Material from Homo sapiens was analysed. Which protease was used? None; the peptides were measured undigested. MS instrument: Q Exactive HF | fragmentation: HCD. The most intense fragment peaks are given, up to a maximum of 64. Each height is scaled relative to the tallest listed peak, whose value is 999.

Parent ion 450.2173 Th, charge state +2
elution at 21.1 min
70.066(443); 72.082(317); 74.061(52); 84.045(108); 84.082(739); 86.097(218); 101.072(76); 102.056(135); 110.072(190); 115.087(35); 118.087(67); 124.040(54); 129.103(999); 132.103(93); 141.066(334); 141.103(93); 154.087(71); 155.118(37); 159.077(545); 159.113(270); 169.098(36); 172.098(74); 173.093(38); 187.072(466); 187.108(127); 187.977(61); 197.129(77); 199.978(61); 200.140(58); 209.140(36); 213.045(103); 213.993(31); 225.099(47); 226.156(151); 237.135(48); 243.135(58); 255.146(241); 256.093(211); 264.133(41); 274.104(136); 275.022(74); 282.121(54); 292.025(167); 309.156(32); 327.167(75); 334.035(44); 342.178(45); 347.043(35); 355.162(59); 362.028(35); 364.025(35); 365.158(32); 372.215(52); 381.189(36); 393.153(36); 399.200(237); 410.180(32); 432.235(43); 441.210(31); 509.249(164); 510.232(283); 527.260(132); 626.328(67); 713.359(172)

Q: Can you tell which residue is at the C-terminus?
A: V (valine).

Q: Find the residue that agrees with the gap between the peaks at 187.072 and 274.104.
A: That is a gap of 87.032, so it matches serine (S) (residue mass 87.032).

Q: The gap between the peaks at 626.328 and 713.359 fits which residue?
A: They sit 87.031 apart, and that matches serine (S) (residue mass 87.032).

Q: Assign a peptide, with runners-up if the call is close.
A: GESVQGSHV
Confidence: very high
Competing matches: nothing close

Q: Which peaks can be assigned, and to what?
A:
a2	159.077
b2	187.072
immonium V	72.082
y5-NH3	510.232
y2	255.146
y4	399.200
b3-H2O	256.093
immonium H	110.072
y7	713.359
y5-H2O	509.249
b3	274.104
immonium E	102.056
y5	527.260
immonium E-H2O	84.045
immonium Q	101.072
y6	626.328
y1	118.087
b4-H2O	355.162
int GSH	282.121
y2-H2O	237.135
y3	342.178
y5 2+	264.133
y4-H2O	381.189
int QGSH	410.180
precursor-H2O 2+	441.210